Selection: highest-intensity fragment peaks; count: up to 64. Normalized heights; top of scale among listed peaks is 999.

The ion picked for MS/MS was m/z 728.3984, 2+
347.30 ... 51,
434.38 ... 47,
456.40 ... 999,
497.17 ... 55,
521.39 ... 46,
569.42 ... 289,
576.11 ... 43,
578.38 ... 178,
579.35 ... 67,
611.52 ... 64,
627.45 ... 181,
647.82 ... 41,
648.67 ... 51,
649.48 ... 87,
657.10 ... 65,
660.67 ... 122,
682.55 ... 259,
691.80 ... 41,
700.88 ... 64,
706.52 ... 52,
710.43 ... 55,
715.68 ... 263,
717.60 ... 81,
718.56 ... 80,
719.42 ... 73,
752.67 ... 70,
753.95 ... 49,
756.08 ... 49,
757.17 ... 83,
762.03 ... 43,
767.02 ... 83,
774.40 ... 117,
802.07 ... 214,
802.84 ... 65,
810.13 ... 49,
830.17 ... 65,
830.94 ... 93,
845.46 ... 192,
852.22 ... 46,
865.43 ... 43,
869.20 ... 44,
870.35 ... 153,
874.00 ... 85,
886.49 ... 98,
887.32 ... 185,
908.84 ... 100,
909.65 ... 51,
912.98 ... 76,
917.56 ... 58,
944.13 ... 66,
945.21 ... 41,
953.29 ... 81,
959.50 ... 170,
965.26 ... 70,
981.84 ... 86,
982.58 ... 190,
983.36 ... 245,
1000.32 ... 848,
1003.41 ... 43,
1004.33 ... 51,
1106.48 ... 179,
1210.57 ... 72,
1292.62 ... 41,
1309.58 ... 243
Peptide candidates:
1. DSFFNYLLPIVK [99%]
Modifications: none
Formula: C72H106N14O18
Mass error: +0.9 ppm
Bonds covered: 9 of 11
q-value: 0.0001
Annotated peaks: 456.40 = y4 | 569.42 = y5 | 682.55 = y6 | 845.46 = y7 | 959.50 = y8 | 1106.48 = y9 | 627.45 = y10++ | 497.17 = b4 | 774.40 = b6 | 887.32 = b7 | 1000.32 = b8 | 1210.57 = b10 | 1309.58 = b11 | 756.08 = b6-H2O | 757.17 = b6-NH3 | 869.20 = b7-H2O | 870.35 = b7-NH3 | 983.36 = b8-NH3 | 1292.62 = b11-NH3

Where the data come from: Organisms in this study: Bathymodiolus thermophilus and Bathymodiolus azoricus. Sample details: material: gill tissue. Digested with trypsin. Low-resolution MS/MS; allow 0.5 m/z on fragment masses.